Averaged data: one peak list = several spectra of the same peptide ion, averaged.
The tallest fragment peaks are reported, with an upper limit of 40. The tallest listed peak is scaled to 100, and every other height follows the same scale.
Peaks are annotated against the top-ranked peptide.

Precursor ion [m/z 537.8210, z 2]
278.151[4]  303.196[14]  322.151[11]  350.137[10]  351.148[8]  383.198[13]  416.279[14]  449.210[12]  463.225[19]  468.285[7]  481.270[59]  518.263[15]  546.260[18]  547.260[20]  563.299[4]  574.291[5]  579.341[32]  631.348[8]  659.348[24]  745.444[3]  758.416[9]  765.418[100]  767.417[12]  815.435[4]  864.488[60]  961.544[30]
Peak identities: 303.196 -> y3 +VGK, 416.279 -> y4 +I, 579.341 -> y5 +Y, 765.418 -> y6 +W, 864.488 -> y7 +V, 961.544 -> y8 +P, 481.270 -> y8++, 659.348 -> b5, 631.348 -> a5, 383.198 -> internal PVW, 449.210 -> internal VWY, 463.225 -> internal WYI, 546.260 -> internal PVWY, 758.416 -> internal PVWYIV
Rank 1: IPVWYIVGK [near certain]
Chemical formula: C55H83N11O11 | Calculated mass: 1073.6274 Da | Cleavages seen: 6 of 8 | Order not fixed by the main ion series: V7-K9

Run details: Sample: Zea mays. These are CID spectra.